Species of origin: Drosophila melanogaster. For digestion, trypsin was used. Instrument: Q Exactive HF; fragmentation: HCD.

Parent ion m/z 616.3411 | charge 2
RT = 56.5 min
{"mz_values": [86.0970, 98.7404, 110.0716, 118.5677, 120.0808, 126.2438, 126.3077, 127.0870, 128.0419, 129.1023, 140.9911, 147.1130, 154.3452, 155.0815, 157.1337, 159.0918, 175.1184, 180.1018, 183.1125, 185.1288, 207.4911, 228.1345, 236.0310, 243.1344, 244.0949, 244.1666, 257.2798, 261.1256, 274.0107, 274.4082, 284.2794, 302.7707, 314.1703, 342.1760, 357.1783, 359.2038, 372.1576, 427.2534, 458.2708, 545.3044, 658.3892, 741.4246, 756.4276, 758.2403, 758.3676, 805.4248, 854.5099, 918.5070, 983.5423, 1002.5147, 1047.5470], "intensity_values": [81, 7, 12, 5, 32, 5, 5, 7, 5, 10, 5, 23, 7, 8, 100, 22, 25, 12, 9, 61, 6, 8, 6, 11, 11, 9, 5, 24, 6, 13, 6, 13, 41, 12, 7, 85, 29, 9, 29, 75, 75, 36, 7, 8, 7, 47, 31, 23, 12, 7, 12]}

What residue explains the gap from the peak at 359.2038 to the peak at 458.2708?
Gap: 99.0670 | Match: valine (V) | Residue mass: 99.0684

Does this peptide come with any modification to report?
Yes, the peptide bears oxidation on M5.

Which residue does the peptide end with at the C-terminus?
R (arginine).

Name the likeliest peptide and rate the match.
ALELM[Oxidation]LSVPSR (prob. 99%)

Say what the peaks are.
86.10 -> imm(L/I), 157.13 -> a2, 175.12 -> y1, 185.13 -> b2, 243.13 -> internal LE, 261.13 -> internal LM[Oxidation], 314.17 -> b3, 342.18 -> y3-NH3, 359.20 -> y3, 427.25 -> b4, 458.27 -> y4, 545.30 -> y5, 658.39 -> y6, 741.42 -> y7-CH4SO, 805.42 -> y7, 854.51 -> y8-CH4SO, 918.51 -> y8, 1047.55 -> y9